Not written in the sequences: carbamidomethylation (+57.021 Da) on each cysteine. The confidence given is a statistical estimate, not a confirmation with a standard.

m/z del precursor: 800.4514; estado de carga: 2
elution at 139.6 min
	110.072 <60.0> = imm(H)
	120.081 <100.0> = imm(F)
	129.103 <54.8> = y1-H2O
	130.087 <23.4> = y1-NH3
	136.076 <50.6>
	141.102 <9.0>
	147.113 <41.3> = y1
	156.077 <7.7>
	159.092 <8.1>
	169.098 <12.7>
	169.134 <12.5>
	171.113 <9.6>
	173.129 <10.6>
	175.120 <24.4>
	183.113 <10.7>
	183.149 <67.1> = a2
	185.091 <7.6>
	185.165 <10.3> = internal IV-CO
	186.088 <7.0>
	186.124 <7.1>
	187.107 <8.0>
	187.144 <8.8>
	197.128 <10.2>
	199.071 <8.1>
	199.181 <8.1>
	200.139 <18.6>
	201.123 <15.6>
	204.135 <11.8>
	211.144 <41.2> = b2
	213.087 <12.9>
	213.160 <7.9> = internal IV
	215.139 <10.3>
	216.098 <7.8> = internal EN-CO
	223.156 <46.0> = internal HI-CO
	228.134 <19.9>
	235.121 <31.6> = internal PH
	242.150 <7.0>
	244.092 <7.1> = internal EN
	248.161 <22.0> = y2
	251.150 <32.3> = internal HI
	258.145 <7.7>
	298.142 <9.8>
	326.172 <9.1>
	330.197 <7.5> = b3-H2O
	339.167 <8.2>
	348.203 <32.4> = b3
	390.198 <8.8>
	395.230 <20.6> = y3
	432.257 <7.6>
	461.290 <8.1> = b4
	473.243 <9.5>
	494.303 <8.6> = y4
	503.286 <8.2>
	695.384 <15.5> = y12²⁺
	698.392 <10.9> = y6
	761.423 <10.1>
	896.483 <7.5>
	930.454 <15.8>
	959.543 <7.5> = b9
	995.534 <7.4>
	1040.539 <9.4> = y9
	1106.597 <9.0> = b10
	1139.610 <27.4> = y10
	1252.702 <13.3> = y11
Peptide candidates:
  LPHIVENVGFVFTK	firm, 99%
Mods: none
Theoretical neutral mass: 1598.8821 Da
Cleavages seen: 10 of 13
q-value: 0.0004
Neutral mass: 1598.888 Da
Residues whose order the peaks leave open: L1-P2, E6-V8

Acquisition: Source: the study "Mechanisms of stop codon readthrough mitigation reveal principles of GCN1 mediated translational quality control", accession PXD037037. The study's record names Caenorhabditis elegans and Homo sapiens. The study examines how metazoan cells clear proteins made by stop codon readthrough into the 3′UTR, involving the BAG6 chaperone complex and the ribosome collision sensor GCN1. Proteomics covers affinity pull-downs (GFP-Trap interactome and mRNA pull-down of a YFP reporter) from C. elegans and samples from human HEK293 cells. The digest was prepared with trypsin. The measurements used Q Exactive HF as the mass spectrometer and HCD for fragmentation.